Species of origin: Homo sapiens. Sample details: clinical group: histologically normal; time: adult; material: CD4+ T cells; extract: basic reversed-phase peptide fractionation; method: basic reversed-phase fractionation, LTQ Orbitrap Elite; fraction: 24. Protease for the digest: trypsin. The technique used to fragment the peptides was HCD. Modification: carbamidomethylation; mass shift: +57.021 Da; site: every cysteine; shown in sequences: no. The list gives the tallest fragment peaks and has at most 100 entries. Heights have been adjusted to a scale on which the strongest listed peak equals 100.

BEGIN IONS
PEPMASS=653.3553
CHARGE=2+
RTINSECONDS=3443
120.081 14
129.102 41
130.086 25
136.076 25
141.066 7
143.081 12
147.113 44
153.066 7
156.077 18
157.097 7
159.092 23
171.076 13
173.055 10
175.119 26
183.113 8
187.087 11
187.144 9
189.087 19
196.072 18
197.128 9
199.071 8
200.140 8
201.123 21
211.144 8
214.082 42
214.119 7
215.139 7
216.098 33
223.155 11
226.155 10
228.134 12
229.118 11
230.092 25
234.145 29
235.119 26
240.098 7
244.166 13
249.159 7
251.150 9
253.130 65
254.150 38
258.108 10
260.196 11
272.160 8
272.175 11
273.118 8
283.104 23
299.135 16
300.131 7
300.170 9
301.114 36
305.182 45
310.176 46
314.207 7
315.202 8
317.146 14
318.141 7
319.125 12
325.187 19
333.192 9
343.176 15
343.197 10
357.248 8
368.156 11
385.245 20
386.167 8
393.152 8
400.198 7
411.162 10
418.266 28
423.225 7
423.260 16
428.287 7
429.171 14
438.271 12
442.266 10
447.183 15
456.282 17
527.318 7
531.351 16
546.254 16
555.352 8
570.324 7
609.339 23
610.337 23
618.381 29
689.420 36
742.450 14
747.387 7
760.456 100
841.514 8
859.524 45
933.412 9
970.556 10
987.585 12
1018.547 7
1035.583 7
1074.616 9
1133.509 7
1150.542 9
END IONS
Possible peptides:
1) [+43.0058]-STSQVAASLLASK | secure
Calculated monoisotopic mass: 1304.6936 Da | Precursor error: +1.9 ppm | Bonds covered: 11 of 12 | Order not fixed by the main ion series: S1-T2
Interpreted peaks: 129.102 (y1-18), 130.086 (y1-17), 147.113 (y1), 214.082 (b2-18), 234.145 (y2), 254.150 (int ASL-18), 272.160 (int ASL), 299.135 (int TSQ-18), 301.114 (b3-18), 305.182 (y3), 314.207 (int SLL), 317.146 (int TSQ), 319.125 (b3), 343.197 (int AASL), 385.245 (int ASLL), 418.266 (y4), 429.171 (b4-18), 447.183 (b4), 531.351 (y5), 546.254 (b5), 618.381 (y6), 689.420 (y7), 742.450 (y8-18), 760.456 (y8), 841.514 (y9-18), 859.524 (y9), 970.556 (y10-17), 987.585 (y10), 1074.616 (y11)